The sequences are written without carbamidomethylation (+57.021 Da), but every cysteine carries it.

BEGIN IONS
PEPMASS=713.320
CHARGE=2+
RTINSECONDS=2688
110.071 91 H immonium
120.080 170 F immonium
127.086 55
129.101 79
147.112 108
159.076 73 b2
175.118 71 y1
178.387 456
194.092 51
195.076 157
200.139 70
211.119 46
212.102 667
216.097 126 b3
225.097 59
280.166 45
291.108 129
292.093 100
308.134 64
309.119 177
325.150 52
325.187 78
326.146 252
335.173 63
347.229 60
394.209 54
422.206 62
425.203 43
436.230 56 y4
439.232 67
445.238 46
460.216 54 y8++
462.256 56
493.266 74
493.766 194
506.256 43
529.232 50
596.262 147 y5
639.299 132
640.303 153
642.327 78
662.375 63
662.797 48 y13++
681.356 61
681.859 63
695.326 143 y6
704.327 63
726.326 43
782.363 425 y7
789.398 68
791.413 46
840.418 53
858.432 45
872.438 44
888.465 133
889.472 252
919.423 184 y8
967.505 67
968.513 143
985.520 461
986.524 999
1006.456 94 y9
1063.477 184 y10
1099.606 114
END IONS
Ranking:
1. TGGFGSHSVCGGFR, 99%
Explained intensity: 22%; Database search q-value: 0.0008; Cleavage: one end was not made by the enzyme; Order taken from the database: G11-F13

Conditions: The sample was sourced from Homo sapiens. Facial skin collected by microdermabrasion-like sampling; bead-vortex lysis, RapiGest extraction, reduction, alkylation, trypsin digestion, desalting; nanoLC-MS/MS data-dependent acquisition on Orbitrap Fusion Lumos, label-free XIC quantitation in PatternLab V. Recorded for this sample: material: facial skin (microdermabrasion sample). Digestion of the proteins employed trypsin. Spectra were recorded on Orbitrap Fusion Lumos using HCD fragmentation.